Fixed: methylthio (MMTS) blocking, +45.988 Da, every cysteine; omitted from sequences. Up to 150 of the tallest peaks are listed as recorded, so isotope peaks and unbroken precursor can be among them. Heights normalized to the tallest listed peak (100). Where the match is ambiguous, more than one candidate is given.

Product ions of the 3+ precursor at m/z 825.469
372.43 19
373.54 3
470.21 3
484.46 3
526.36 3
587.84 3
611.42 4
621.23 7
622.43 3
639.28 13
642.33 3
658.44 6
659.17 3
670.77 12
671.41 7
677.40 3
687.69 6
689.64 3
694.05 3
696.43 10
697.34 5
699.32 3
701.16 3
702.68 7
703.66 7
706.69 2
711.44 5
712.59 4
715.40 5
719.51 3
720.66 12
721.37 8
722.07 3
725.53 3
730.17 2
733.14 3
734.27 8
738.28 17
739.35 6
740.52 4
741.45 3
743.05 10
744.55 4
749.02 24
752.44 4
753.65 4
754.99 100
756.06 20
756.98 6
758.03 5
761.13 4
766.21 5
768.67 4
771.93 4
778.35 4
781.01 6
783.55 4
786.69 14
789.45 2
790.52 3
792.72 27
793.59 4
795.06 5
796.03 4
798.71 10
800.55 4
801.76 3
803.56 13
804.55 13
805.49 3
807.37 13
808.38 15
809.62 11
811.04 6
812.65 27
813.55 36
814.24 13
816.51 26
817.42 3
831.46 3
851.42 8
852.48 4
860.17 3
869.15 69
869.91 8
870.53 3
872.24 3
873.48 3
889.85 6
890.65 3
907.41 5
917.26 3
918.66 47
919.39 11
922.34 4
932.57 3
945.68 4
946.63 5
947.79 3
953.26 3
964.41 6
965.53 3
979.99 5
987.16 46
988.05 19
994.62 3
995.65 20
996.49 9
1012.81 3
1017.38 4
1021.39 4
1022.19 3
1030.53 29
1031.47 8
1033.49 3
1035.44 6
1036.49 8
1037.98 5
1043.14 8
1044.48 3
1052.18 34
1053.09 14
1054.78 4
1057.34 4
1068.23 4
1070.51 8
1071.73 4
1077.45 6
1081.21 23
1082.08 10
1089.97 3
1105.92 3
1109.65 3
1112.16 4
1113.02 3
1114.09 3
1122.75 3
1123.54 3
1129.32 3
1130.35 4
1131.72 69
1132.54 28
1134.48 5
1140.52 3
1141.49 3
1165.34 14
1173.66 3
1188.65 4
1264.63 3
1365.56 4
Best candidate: VLTTSHVIIAVGGRPNYPNIPGAK
Confidence: firm, 99%
Close rivals: nothing close
Mods: none | Molecular formula: C112H184N32O31 | Theoretical neutral mass: 2473.3805 Da | Share of listed intensity explained: 48% | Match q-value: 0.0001
What each peak is: 754.99 -> y22+++, 1131.72 -> y22++, 869.15 -> y17++, 918.66 -> y18++, 987.16 -> y19++, 1052.18 -> b20++, 1030.53 -> y20++, 812.65 -> y16++, 792.72 -> y23+++, 1081.21 -> y21++, 995.65 -> b19++, 372.43 -> y4, 738.28 -> b7, 808.38 -> b16++, 639.28 -> b6, 720.66 -> y14++, 670.77 -> y13++, 696.43 -> y7, 721.37 -> y21+++ or b7-NH3, 1070.51 -> y10, 734.27 -> b21+++, 1043.14 -> b20-H2O++, 851.42 -> b8, 739.35 -> b7 isotope, 697.34 -> y7 isotope, 852.48 -> b8 isotope, 373.54 -> y4 isotope

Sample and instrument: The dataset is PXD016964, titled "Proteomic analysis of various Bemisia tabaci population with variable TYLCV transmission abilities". Taxonomy: Bemisia tabaci. Experimental condition: material: whole adult insects; medium: cotton seedlings. The proteins underwent trypsin digestion. Instrument: LTQ Orbitrap Velos. MS2 resolution: low (0.5 m/z tolerance).